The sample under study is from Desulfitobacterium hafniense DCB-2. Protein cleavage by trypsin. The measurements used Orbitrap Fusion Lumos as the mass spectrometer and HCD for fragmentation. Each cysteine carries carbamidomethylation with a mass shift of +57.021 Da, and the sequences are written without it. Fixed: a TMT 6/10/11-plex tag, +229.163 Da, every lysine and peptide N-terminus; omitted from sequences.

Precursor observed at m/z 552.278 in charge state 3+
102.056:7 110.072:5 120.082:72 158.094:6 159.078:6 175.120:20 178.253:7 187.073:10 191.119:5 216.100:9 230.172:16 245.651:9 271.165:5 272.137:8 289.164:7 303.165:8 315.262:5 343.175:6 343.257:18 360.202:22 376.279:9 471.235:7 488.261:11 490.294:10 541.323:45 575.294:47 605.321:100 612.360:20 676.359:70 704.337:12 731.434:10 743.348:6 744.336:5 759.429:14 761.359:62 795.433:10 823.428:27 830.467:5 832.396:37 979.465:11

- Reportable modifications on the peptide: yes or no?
  Yes. Modification list: oxidation on M2.

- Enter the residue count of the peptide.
  It contains 13 residues.

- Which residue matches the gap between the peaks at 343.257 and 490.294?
  The peaks are 147.037 apart, matching methionine (M) with oxidation with residue mass 147.035.

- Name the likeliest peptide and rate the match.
  LM(ox)DAFAGESQANR (99%)

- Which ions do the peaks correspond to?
  y(1) = 175.120; y(2) = 289.164; y(3) = 360.202; y(4) = 488.261; y(5) = 575.294; y(6) = 704.337; y(7) = 761.359; y(8) = 832.396; y(9) = 979.465; b(1) = 343.257; b(2) = 490.294; b(3) = 605.321; b(4) = 676.359; b(5) = 823.428; y(1)-NH3 = 158.094; y(2)-NH3 = 272.137; y(3)-NH3 = 343.175; y(4)-NH3 = 471.235; y(7)-H2O = 743.348; y(7)-NH3 = 744.336; b(3)-CH4SO = 541.323; b(4)-CH4SO = 612.360; b(5)-CH4SO = 759.429; b(6)-CH4SO = 830.467; a(1) = 315.262; a(5) = 795.433; internal DA-CO = 159.078; internal DA = 187.073; internal SQ = 216.100; imm E = 102.056; imm F = 120.082; cleaved tag = 230.172

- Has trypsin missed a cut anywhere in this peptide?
  No missed sites.